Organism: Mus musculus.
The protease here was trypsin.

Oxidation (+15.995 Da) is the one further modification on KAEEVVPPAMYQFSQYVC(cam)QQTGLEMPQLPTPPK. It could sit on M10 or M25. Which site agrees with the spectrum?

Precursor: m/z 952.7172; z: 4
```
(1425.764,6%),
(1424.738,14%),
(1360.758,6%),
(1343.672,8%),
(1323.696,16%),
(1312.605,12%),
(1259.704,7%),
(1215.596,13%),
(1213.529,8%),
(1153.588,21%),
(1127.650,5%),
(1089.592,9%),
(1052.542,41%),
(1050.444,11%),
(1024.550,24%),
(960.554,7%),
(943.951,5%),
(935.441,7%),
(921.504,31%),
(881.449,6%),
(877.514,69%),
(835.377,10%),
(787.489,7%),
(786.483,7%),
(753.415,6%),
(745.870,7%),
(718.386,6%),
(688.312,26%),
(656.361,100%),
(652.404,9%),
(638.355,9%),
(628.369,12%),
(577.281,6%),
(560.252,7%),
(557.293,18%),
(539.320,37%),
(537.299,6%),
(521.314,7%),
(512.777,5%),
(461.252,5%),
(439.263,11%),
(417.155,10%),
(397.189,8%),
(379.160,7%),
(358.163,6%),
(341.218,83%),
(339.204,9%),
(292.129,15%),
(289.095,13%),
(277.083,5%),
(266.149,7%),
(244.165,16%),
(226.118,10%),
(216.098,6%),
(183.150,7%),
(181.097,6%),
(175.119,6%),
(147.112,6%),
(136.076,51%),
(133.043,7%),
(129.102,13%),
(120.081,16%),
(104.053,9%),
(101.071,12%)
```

M25 is the modified position, so the peptide reads KAEEVVPPAMYQFSQYVC(cam)QQTGLEM(ox)PQLPTPPK. Looking at y9 at 1024.550, b10 at 1052.542 and y10 at 1153.588, the match is with M25, not with M10.

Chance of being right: 99%
Peaks accounted for: 656.36 b6; 341.22 y3; 877.51 y8; 136.08 imm(Y); 1052.54 b10; 539.32 y5; 921.50 b9; 688.31 int. PPAMYQ; 1024.55 y9; 1153.59 y10; 557.29 b5; 120.08 imm(F); 1323.70 y12; 244.17 y2; 292.13 int. YQ; 1424.74 y13; 1215.60 b11; 289.10 int. C(cam)Q; 129.10 y1-H2O; 628.37 a6; 101.07 imm(Q); 439.26 y8++; 226.12 int. PQ; 417.16 int. C(cam)QQ; 652.40 y6; 1089.59 y10-CH4SO; 339.20 int. PQL; 104.05 imm(M); 638.36 b6-H2O; 1343.67 b12; 397.19 int. PPAM; 266.15 int. PPA; 1259.70 y12-CH4SO; 521.31 y5-H2O; 560.25 int. PPAMY; 379.16 int. SQY; 960.55 y9-CH4SO; 133.04 imm(C(cam)); 745.87 b13++; 216.10 int. SQ; 537.30 int. PQLPT; 147.11 y1; 753.42 b7; 358.16 int. EEV; 512.78 y9++; 277.08 int. EM(ox); 461.25 b9++